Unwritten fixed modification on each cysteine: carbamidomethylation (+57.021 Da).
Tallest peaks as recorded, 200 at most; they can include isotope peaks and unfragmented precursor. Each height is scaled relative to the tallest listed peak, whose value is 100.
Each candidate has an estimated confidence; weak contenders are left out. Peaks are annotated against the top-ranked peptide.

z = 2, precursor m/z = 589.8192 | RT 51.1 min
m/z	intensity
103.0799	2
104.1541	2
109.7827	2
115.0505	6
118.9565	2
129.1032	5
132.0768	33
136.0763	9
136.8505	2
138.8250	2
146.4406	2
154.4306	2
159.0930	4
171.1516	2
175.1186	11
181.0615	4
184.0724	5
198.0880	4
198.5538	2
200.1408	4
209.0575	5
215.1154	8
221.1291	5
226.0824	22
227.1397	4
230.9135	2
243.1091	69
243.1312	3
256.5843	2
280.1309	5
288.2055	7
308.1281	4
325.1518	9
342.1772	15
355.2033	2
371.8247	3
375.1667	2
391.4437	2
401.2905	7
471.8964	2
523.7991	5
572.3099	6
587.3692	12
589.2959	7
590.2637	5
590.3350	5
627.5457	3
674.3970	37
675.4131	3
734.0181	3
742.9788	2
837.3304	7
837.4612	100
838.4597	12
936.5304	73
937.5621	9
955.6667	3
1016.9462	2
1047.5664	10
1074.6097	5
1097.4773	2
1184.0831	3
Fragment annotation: y1 +R = 175.1186 | y2 +L = 288.2055 | y3 +L = 401.2905 | y4 +W = 587.3692 | y5 +S = 674.3970 | y6 +Y = 837.4612 | y7 +V = 936.5304 | b2 +NQ = 243.1091 | b3 +V = 342.1772 | y8-NH3 = 1047.5664 | y8-H2O^2 = 523.7991 | b2-NH3 = 226.0824 | b3-NH3 = 325.1518 | a2 = 215.1154 | Imm-Y = 136.0763 | Imm-W = 159.0930 | y6 M+1 = 838.4597
Proposed peptide: NQVYSWLLR [firm, 99%]
Modified residues: none
Molecular formula: C55H83N15O14
Precursor mass error: -0.5 ppm
Share of listed intensity explained: 68%
Bond coverage: 7 of 8
Protein: Neurobeachin-like protein 2 (NBEAL2, Q6ZNJ1)
Residues: 2033-2041
Stretches of unproven order: N1-Q2

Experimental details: The sample is from Homo sapiens. The sample was digested using trypsin. Fragmentation mode: HCD.